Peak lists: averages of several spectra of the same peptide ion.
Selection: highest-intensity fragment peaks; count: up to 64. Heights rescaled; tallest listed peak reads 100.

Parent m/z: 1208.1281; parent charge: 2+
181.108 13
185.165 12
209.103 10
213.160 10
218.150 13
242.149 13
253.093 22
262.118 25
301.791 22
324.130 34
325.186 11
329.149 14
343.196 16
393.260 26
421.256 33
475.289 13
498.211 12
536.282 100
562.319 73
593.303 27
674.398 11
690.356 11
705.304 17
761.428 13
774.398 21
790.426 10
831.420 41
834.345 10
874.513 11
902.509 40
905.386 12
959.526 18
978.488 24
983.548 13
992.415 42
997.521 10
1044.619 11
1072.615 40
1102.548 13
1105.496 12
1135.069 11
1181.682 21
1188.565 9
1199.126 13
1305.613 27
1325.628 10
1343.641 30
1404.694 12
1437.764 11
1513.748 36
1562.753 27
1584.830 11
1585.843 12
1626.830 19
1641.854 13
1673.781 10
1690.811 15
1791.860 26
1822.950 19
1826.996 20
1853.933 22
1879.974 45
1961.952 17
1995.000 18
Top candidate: LVAHDGPVLGLHPMFGPDSGSLAK, probability 99%
Calculated monoisotopic mass: 2414.2417 Da; Share of listed intensity explained: 66%; Order not shown by the fragments: L1-V2, A3-H4, H12-M14, P17-D18, G20-L22
Peaks accounted for: 536.282 b5 | 562.319 y6 | 1879.974 y19 | 831.420 y9 | 1072.615 b11 | 902.509 b9 | 1513.748 y15 | 324.130 internal-AHD | 421.256 b4 | 1343.641 y13 | 593.303 b6 | 393.260 a4 | 978.488 y10 | 253.093 internal-HD | 1853.933 b18 | 774.398 y8 | 1626.830 y16 | 1822.950 y18 | 1995.000 y20 | 959.526 b10 | 218.150 y2 | 1641.854 b16 | 181.108 internal-AH-CO | 475.289 y5 | 1199.126 prec-H2O^2 | 1585.843 b15 iso1 | 185.165 a2 | 690.356 b7 | 1437.764 b14 | 1135.069 b23^2 | 1584.830 b15 | 874.513 a9 | 1044.619 a11 | 1325.628 y13-H2O | 213.160 b2 | 209.103 internal-AH | 1188.565 y12-H2O

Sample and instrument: Source organism: Escherichia coli. The method of fragmentation was HCD.